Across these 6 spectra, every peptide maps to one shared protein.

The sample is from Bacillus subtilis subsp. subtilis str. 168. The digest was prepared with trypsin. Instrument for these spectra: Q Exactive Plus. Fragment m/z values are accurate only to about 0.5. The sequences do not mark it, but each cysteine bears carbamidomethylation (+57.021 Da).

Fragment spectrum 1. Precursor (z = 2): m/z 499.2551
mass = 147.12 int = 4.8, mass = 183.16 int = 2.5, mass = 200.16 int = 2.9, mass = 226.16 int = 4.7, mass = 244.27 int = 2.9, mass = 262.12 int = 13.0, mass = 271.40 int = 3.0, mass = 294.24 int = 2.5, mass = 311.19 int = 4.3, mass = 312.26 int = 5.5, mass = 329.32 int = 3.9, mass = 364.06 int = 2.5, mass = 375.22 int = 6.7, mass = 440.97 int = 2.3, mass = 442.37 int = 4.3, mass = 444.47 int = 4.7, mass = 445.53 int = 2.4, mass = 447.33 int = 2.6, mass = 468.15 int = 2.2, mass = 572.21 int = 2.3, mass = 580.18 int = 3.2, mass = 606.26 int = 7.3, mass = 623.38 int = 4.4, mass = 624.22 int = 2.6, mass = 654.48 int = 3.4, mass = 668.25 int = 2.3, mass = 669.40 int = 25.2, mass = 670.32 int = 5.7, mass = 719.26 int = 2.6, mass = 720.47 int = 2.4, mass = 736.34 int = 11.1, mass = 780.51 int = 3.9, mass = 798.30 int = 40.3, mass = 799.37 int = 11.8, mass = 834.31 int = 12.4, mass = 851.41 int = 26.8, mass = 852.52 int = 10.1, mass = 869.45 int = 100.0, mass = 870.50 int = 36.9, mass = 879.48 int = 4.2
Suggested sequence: KAEYMLDK
ID confidence: confident, 99%
Labelled peaks: 147.12 y1, 262.12 y2, 375.22 y3, 669.40 y5, 798.30 y6, 869.45 y7, 200.16 b2, 329.32 b3, 623.38 b5, 736.34 b6, 851.41 b7, 183.16 b2-17, 311.19 b3-18, 312.26 b3-17, 606.26 b5-17, 719.26 b6-17, 834.31 b7-17, 670.32 y5 13C, 799.37 y6 13C, 852.52 b7 13C, 870.50 y7 13C

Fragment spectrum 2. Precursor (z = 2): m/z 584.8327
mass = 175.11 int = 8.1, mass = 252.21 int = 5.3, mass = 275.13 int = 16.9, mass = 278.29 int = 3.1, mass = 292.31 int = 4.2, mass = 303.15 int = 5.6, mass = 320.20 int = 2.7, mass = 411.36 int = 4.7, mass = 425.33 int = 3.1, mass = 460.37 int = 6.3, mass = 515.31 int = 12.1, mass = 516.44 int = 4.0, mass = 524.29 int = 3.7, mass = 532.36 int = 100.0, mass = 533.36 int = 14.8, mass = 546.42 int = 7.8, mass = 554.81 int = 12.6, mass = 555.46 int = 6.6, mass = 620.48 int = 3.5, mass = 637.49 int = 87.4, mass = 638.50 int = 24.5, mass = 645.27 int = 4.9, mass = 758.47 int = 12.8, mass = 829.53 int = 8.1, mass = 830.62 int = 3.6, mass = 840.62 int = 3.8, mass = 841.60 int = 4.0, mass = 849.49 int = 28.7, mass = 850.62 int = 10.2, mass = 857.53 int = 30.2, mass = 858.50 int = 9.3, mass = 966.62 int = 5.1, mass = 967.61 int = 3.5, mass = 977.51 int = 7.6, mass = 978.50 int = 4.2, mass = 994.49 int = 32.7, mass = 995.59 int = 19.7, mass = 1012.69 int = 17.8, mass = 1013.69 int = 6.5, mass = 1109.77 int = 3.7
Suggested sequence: RYPDLIVHR
ID confidence: confident, 99%
Labelled peaks: 175.11 y1, 411.36 y3, 524.29 y4, 637.49 y5, 849.49 y7, 425.33 y7^2, 1012.69 y8, 320.20 b2, 532.36 b4, 645.27 b5, 758.47 b6, 857.53 b7, 994.49 b8, 620.48 y5-17, 303.15 b2-17, 515.31 b4-17, 840.62 b7-17, 977.51 b8-17, 292.31 a2, 829.53 a7, 966.62 a8, 516.44 b4-17 13C, 533.36 b4 13C, 638.50 y5 13C, 850.62 y7 13C, 858.50 b7 13C, 978.50 b8-17 13C, 1013.69 y8 13C

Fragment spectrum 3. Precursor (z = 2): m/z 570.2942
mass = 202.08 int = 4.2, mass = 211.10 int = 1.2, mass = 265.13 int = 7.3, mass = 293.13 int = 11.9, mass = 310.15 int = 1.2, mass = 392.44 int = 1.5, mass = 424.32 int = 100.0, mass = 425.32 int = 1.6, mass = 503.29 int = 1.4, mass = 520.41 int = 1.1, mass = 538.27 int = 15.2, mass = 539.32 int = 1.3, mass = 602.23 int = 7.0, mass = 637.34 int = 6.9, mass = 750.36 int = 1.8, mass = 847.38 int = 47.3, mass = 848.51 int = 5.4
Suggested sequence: YEPLVPM(ox)FK
ID confidence: confident, 99%
Labelled peaks: 538.27 y4, 637.34 y5, 847.38 y7, 424.32 y7^2, 293.13 b2, 503.29 b4, 602.23 b5, 265.13 a2, 539.32 y4 13C, 848.51 y7 13C

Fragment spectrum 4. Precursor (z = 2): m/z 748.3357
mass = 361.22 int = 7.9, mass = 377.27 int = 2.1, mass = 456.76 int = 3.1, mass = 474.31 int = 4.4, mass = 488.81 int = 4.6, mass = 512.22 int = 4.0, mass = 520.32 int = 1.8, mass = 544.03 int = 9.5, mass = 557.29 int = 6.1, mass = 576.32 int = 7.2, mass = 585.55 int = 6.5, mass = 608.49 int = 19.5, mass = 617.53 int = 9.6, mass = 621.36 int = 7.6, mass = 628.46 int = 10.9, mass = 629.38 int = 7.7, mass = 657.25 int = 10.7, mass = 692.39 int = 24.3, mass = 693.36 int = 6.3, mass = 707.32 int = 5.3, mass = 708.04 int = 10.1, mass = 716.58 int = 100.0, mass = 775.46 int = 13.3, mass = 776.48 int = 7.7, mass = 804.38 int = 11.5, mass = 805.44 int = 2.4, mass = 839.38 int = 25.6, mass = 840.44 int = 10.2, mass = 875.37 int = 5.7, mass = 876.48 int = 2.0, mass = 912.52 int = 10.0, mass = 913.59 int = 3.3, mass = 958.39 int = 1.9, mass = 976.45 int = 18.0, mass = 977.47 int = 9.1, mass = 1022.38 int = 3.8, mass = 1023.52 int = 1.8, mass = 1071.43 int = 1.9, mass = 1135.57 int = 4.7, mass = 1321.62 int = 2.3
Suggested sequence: FDEQHFAM(ox)IGER
ID confidence: confident, 99%
Labelled peaks: 361.22 y3, 474.31 y4, 621.36 y5, 692.39 y6, 839.38 y7, 976.45 y8, 488.81 y8^2, 617.53 y10^2, 520.32 b4, 657.25 b5, 804.38 b6, 875.37 b7, 1022.38 b8, 1135.57 b9, 1321.62 b11, 958.39 y8-18, 544.03 y9-18^2, 608.49 y10-18^2, 693.36 y6 13C, 805.44 b6 13C, 840.44 y7 13C, 876.48 b7 13C, 977.47 y8 13C, 1023.52 b8 13C

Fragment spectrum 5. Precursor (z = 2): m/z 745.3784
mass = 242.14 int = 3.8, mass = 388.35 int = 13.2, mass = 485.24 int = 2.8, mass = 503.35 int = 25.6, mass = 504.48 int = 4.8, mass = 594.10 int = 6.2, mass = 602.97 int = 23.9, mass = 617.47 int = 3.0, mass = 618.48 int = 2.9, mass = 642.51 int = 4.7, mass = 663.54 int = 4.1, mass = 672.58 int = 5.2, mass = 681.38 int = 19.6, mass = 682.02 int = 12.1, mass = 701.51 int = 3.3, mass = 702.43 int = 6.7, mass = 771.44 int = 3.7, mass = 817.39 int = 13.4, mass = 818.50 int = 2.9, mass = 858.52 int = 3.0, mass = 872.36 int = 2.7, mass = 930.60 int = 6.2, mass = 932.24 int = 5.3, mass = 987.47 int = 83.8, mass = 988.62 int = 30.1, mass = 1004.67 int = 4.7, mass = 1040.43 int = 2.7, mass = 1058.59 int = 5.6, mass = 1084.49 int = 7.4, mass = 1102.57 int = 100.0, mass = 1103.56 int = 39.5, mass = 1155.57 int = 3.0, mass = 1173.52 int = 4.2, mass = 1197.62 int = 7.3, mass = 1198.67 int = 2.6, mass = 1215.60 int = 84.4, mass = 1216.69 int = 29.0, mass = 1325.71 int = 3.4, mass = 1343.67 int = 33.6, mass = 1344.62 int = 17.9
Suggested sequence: AVDAERETDDLKK
ID confidence: confident, 99%
Labelled peaks: 388.35 y3, 503.35 y4, 1004.67 y8, 602.97 y10^2, 642.51 b6, 771.44 b7, 872.36 b8, 987.47 b9, 1102.57 b10, 1215.60 b11, 1343.67 b12, 701.51 y6-18, 702.43 y6-17, 1084.49 b10-18, 1197.62 b11-18, 1325.71 b12-18, 504.48 y4 13C, 988.62 b9 13C, 1103.56 b10 13C, 1216.69 b11 13C, 1344.62 b12 13C

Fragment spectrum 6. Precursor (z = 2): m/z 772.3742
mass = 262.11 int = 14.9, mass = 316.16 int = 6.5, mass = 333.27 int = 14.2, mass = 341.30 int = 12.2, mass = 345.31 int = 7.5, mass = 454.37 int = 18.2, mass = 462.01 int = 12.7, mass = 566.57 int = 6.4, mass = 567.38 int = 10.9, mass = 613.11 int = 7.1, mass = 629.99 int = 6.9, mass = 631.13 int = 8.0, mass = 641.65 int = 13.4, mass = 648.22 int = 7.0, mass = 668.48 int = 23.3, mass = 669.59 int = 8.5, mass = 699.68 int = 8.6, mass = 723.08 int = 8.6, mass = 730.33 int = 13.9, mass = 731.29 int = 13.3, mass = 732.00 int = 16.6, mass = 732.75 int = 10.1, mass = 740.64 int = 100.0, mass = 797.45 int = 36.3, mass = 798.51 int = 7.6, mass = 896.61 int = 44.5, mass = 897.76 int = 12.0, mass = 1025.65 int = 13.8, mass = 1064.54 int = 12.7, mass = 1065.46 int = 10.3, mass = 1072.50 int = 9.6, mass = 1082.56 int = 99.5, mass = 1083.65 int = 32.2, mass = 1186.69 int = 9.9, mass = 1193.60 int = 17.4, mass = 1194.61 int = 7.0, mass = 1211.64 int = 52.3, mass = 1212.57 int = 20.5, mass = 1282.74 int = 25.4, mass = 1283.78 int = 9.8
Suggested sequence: M(ox)NAEGEVETILGHK
ID confidence: confident, 99%
Labelled peaks: 341.30 y3, 454.37 y4, 567.38 y5, 668.48 y6, 797.45 y7, 896.61 y8, 1025.65 y9, 1082.56 y10, 1211.64 y11, 1282.74 y12, 262.11 b2, 333.27 b3, 648.22 b6, 1064.54 y10-18, 1193.60 y11-18, 316.16 b3-17, 631.13 b6-17, 730.33 b7-17, 1072.50 b10-18, 1186.69 b11-17, 669.59 y6 13C, 798.51 y7 13C, 897.76 y8 13C, 1065.46 y10-18 13C, 1083.65 y10 13C, 1212.57 y11 13C, 1283.78 y12 13C

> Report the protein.
Ribonuclease R (rnr, O32231).

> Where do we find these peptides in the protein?
MNAEGEVETILGHK (192-205), YEPLVPMFK (389-397), RYPDLIVHR (562-570), AVDAERETDDLKK (607-619), KAEYMLDK (619-626), FDEQHFAMIGER (667-678).

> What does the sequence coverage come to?
64 of 779 residues, which is 8%.